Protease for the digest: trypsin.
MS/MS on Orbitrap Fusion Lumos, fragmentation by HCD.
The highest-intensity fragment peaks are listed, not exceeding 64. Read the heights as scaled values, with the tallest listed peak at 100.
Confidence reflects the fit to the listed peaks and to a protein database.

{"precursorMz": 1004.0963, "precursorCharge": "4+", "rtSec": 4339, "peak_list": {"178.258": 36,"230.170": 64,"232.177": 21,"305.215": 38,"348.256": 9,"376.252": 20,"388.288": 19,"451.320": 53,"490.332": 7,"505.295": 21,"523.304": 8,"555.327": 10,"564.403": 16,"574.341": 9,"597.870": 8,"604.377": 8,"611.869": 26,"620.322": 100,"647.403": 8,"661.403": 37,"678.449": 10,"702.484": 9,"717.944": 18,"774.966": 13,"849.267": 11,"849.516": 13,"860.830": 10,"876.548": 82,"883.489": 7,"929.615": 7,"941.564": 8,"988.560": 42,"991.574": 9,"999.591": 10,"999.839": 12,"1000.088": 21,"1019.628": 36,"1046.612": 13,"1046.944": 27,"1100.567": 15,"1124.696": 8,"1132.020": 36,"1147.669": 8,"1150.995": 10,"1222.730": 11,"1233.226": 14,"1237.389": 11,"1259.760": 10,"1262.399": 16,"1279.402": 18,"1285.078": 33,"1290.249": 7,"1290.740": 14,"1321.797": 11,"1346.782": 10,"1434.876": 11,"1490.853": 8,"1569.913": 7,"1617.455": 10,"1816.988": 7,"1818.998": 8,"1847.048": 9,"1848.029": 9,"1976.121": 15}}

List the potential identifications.
(tmtpro)-AEN(deam)GK(tmtpro)LVINGK(tmtpro)PITIFQERDPTNIK(tmtpro) [99%]

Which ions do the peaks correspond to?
{"305.215": "cleaved tag", "348.256": "a1", "376.252": "b1", "451.320": "y1", "490.332": "internal-GK(tmtpro)", "505.295": "b2", "555.327": "b5++", "564.403": "y2", "574.341": "y7++", "604.377": "internal-NGK(tmtpro)", "611.869": "b6++", "620.322": "b3", "661.403": "b7++", "678.449": "y3", "702.484": "internal-GK(tmtpro)LV", "717.944": "b8++", "774.966": "b9++", "849.267": "y22++++", "849.516": "y22++++ isotope", "876.548": "y5", "883.489": "y12++", "988.560": "y14++", "991.574": "y6", "999.591": "prec-H2O++++", "999.839": "prec-NH3++++", "1000.088": "prec-NH3++++ isotope", "1019.628": "b11++", "1046.612": "b20+++", "1046.944": "b20+++ isotope", "1124.696": "b13++", "1132.020": "y22+++", "1147.669": "y7", "1222.730": "b6", "1233.226": "y16++", "1290.249": "y17++", "1290.740": "y17++ isotope", "1321.797": "b7", "1346.782": "y18++", "1434.876": "b8", "1976.121": "y14"}